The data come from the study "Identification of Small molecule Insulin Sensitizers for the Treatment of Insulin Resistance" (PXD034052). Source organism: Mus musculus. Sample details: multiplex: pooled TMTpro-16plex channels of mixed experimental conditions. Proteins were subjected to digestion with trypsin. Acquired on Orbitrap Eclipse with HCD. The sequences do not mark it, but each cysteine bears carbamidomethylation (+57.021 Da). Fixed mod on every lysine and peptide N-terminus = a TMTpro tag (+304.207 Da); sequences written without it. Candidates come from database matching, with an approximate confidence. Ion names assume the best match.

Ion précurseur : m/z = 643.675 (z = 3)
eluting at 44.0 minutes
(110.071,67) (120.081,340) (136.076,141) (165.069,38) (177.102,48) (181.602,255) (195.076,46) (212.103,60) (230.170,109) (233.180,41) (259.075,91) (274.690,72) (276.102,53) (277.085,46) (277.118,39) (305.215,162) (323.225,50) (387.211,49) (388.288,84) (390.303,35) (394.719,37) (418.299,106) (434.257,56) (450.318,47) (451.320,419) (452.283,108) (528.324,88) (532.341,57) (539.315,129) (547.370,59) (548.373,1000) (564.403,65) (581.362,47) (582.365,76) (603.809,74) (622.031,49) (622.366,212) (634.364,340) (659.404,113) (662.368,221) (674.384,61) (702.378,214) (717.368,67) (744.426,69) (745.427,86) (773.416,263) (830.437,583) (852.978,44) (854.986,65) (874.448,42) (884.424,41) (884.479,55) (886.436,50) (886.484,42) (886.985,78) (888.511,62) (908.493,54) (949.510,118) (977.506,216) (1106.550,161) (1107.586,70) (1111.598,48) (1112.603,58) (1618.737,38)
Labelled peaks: y1 451.320; y2 548.373; y2^2 274.690; b1 452.283; b2 539.315; b3 702.378; b4 773.416; b5 830.437; b6 977.506; b7 1106.550; y3-NH3 659.404; y5-CH4SO 888.511; a3 674.384; a6 949.510; int. EM(+15.99)-H2O 259.075; int. M(+15.99)Q 276.102; int. EM(+15.99) 277.085; int. FE 277.118; imm(F) 120.081; imm(Y) 136.076; whole tag 305.215
Peptide: FSYAGFEM(+15.99)QPK
Estimated confidence: firm, 99%
Mods: oxidation on M8 | Formula: C77[13C]14H135N15[15N]4O24S | Bonds covered: 9 of 10 | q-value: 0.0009 | Source protein: T-complex protein 1 subunit eta (Cct7, P80313) | Organism: Mus musculus | Observed mass: 1928.003 Da | Peptide ends: one end was not made by the enzyme